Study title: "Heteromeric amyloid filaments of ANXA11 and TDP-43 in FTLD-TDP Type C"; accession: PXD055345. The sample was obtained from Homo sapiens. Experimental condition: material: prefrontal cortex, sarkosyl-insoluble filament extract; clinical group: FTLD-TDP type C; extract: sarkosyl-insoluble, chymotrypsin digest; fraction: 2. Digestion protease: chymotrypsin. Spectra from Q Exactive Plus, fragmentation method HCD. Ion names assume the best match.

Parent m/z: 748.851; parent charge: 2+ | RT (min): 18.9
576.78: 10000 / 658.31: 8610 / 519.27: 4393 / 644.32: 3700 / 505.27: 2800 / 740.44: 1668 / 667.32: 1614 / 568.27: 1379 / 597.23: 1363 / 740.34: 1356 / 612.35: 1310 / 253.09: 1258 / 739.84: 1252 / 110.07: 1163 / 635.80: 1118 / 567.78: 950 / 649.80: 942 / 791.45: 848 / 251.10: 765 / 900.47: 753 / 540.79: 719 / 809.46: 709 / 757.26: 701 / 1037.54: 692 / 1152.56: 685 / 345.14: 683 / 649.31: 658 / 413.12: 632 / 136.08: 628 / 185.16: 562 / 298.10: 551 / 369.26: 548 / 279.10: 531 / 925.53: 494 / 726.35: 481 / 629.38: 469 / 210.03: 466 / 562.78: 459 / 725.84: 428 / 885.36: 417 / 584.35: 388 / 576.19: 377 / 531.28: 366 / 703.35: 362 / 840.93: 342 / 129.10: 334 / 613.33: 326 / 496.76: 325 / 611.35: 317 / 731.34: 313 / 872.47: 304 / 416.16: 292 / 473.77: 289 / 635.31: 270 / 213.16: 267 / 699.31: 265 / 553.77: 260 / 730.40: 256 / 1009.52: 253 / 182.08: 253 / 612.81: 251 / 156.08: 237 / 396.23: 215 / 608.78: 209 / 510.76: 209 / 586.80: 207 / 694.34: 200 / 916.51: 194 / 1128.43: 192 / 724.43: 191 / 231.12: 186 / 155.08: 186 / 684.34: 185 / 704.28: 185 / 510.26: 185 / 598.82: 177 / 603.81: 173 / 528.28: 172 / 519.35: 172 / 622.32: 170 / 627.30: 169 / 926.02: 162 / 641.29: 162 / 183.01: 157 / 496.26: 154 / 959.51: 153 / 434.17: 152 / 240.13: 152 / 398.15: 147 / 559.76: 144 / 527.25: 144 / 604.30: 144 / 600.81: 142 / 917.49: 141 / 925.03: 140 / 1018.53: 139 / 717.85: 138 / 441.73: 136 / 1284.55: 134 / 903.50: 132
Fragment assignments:
y1 182.08
y2 345.14
y4 597.23
y5 757.26
y6 885.36
y8 1128.43
y9 1284.55
y10(2+) 699.31
b2 213.16
b3 369.26
b5 612.35
b6 740.44
b7 900.47
b8 1037.54
b8(2+) 519.27
b9 1152.56
b9(2+) 576.78
b10(2+) 658.31
b7-H2O(2+) 441.73
b8-H2O(2+) 510.26
b8-NH3(2+) 510.76
b9-H2O(2+) 567.78
b9-NH3(2+) 568.27
b10-H2O(2+) 649.31
b10-NH3(2+) 649.80
a2 185.16
a5 584.35
a7 872.47
parent-H2O(2+) 739.84
parent-NH3(2+) 740.34
int(DY-CO) 251.10
int(HD) 253.09
int(DY) 279.10
int(C[+57.0215]H) 298.10
int(C[+57.0215]HD) 413.12
int(HDY) 416.16
int(C[+57.0215]HDY) 576.19
imm H 110.07
imm Y 136.08
Match: VLRNEKC[+57.0215]HDYY
Match probability: 99%
PTMs: carbamidomethylation on C7
Elemental formula: C65H97N19O20S
Calculated monoisotopic mass: 1495.6878 Da
Intensity explained: 66%
Bonds covered: 9 of 10
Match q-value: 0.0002
Measured neutral mass: 1495.687 Da
Stretches of unproven order: N4-E5